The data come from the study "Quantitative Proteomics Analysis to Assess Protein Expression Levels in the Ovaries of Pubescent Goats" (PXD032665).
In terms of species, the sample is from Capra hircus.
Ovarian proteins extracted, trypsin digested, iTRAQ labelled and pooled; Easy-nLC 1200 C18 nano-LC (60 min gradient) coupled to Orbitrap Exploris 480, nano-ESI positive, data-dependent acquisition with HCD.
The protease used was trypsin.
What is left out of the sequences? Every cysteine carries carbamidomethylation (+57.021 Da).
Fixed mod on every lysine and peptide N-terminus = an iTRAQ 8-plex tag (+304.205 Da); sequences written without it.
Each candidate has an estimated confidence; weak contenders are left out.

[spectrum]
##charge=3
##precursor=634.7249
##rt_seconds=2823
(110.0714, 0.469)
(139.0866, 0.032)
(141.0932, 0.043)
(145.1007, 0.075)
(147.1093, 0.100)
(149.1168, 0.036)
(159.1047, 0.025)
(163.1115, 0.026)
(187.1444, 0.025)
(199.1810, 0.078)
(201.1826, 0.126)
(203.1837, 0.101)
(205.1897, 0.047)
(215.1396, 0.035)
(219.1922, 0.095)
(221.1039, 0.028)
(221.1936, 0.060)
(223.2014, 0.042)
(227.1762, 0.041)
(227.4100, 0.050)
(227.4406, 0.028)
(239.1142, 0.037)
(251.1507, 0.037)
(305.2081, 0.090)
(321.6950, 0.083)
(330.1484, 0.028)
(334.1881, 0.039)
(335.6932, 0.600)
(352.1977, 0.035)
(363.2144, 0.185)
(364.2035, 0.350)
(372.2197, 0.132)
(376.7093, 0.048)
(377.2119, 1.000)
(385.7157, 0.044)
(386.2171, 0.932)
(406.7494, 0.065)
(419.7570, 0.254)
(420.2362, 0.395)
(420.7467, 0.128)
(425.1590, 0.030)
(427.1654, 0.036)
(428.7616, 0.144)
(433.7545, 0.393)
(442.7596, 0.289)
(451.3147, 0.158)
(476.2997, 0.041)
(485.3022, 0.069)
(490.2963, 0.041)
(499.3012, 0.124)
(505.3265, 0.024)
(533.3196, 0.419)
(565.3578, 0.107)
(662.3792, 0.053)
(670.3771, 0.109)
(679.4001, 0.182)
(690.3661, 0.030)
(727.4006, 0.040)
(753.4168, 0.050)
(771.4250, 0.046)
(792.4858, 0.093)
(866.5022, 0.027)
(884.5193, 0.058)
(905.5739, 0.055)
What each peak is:
b4-18^2	377.21
b4^2	386.22
b3^2	335.69
immonium H	110.07
b2	533.32
b1	420.24
b5-18^2	433.75
b5^2	442.76
y3	679.40
y1	451.31
b6^2	499.30
b3	670.38
y2	565.36
y4	792.49
internal-LI-28	199.18
b5	884.52
y5	905.57
y3-17	662.38
b4-18	753.42
b4	771.43
b6-18^2	490.30
internal-LI	227.18
internal-LHT-18	334.19
internal-HT	239.11
internal-LH	251.15
internal-TL	215.14
internal-LHT	352.20
internal-HT-18	221.10
b5-18	866.50
internal-TL-28	187.14
a2	505.33
Assignment: N(deam)LHTLILINNK (secure)
Mods: deamidation on N1
Theoretical neutral mass: 1901.1560 Da
Explained intensity: 69%
Precursor neutral mass: 1901.153 Da